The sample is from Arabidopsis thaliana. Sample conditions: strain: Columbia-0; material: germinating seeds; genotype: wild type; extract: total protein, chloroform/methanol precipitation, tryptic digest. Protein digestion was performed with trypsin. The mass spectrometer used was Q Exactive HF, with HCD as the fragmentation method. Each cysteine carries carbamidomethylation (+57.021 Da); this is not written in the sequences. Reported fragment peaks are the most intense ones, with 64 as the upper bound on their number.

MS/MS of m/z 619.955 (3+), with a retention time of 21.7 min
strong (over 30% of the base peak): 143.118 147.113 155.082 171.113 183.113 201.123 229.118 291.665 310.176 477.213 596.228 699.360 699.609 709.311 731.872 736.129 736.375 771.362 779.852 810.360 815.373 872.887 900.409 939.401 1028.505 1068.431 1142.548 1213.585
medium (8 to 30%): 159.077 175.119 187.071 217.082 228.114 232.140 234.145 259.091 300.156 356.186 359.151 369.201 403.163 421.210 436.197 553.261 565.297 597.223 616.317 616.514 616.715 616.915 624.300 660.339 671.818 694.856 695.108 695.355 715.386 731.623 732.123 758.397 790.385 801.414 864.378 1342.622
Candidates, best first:
1. IDASEEANKEFANEYK	0.99
Modified residues: none; Chemical formula: C80H120N20O31; Calculated monoisotopic mass: 1856.8428 Da; Matched intensity: 36%; Bond coverage: 13 of 15; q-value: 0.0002; Stretches of unproven order: S4-E5, N13-E14
Ions assigned: 147.113 y1+ | 310.176 y2+ | 553.261 y4+ | 624.300 y5+ | 771.362 y6+ | 900.409 y7+ | 1028.505 y8+ | 1142.548 y9+ | 1213.585 y10+ | 1342.622 y11+ | 671.818 y11++ | 779.852 y13++ | 815.373 y14++ | 872.887 y15++ | 229.118 b2+ | 300.156 b3+ | 421.210 y3-H2O+ | 864.378 y15-NH3++ | 201.123 a2+